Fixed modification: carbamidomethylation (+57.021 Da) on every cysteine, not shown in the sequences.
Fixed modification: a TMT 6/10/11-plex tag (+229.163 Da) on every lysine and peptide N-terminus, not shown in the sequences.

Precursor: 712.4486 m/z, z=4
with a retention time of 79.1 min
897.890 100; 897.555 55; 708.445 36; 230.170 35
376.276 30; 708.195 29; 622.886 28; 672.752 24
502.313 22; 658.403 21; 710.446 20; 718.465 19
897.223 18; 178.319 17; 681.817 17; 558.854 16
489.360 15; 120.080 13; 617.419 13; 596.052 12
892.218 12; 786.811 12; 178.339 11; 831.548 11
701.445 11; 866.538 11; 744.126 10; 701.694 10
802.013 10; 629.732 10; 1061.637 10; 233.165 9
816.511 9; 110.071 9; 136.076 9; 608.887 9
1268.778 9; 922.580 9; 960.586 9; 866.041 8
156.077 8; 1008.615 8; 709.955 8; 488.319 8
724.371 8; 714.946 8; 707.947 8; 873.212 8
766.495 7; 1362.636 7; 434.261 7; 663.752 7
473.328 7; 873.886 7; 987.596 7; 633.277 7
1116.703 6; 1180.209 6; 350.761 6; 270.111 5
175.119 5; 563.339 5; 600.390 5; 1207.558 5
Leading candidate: LKSSELQAIKTELTQIK (confidence 99%)
Modified residues: only the fixed ones | Calculated mass: 2845.7664 Da | Precursor mass error: -0.4 ppm | Explained intensity: 54% | Backbone bonds with an ion: 13 of 16 | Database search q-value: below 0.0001 | Organism: Homo sapiens | Residues whose order the peaks leave open: L1-K2, S3-E5
Identified fragments: prec-NH3^4+ 13C (708.445); whole tag (230.170); y1 (376.276); prec-NH3^4+ (708.195); b7^2+ (622.886); b12^3+ (672.752); b5^2+ (502.313); b8^2+ (658.403); b13^3+ (710.446); y4 (718.465); b6^2+ (558.854); y2 (489.360); y3 (617.419); b10^3+ (596.052); b15^3+ (786.811); y5 (831.548); y4-NH3 (701.445); y11^2+ 13C (866.538); b14^3+ (744.126); y10^2+ (802.013); b11^3+ (629.732); y7 (1061.637); y12^2+ (922.580); y6 (960.586); y11^2+ (866.041); b12^2+ (1008.615); y8^2+ (709.955); b9^2+ (714.946); prec-H2O^4+ (707.947); y9^2+ (766.495); b6 (1116.703); b2^2+ (350.761); y3-NH3 (600.390)

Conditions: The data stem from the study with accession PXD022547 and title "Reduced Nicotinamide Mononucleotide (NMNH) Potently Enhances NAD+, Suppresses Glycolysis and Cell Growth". Species: Homo sapiens. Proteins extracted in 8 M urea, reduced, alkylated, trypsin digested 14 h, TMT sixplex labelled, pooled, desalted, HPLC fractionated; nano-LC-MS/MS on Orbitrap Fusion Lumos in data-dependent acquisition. Recorded for this sample: material: cultured cells. Protease: trypsin. Setup: Orbitrap Fusion Lumos, HCD.